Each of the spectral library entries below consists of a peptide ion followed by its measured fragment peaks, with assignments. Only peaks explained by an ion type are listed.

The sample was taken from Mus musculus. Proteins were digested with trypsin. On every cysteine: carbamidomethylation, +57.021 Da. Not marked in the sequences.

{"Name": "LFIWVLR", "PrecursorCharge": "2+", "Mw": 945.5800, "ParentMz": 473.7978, "mz": [72.081, 86.097, 112.088, 120.081, 158.093, 159.092, 175.119, 233.165, 258.161, 261.161, 271.177, 272.177, 286.156, 288.204, 300.172, 370.249, 387.272, 399.239, 573.351, 686.438], "i": [172, 999, 30, 694, 61, 82, 270, 292, 56, 104, 65, 25, 26, 53, 94, 21, 69, 33, 143, 98], "label": ["immonium V", "immonium L/I", "immonium R-NH3", "immonium F", "y1-NH3", "immonium W", "y1", "a2", "internal WV-CO", "b2", "y2-NH3", "internal IW-CO", "internal WV", "y2", "internal IW", "y3-NH3", "y3", "internal IWV", "y4", "y5"]}
Certainty: firm

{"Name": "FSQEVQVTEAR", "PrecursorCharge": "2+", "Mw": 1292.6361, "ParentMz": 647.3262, "mz": [101.071, 102.055, 112.087, 120.081, 158.092, 175.119, 183.112, 198.087, 200.140, 201.123, 207.113, 213.087, 216.097, 228.135, 229.130, 230.114, 231.098, 235.109, 240.098, 246.156, 258.109, 302.134, 339.166, 357.178, 363.165, 375.199, 476.247, 492.210, 521.266, 575.315, 685.365, 686.350, 703.375, 802.443, 931.486, 1042.518, 1059.540, 1146.571], "i": [602, 128, 88, 999, 162, 473, 102, 52, 47, 94, 240, 82, 230, 145, 125, 87, 50, 63, 146, 501, 133, 49, 92, 100, 47, 64, 315, 62, 50, 258, 123, 146, 581, 521, 417, 71, 83, 80], "label": ["immonium Q", "immonium E", "immonium R-NH3", "immonium F", "y1-NH3", "y1", "internal VT-H2O", "internal SQ-H2O", "internal VQ-CO", "internal VT", "a2", "internal TE-H2O", "internal SQ", "internal VQ", "y2-NH3", "internal QE-CO", "internal TE", "b2", "internal QE-H2O", "y2", "internal QE", "internal TEA", "internal QEV-H2O", "internal QEV", "b3", "y3", "y4", "b4", "y9-H2O++", "y5", "y6-H2O", "y6-NH3", "y6", "y7", "y8", "y9-NH3", "y9", "y10"]}
Certainty: firm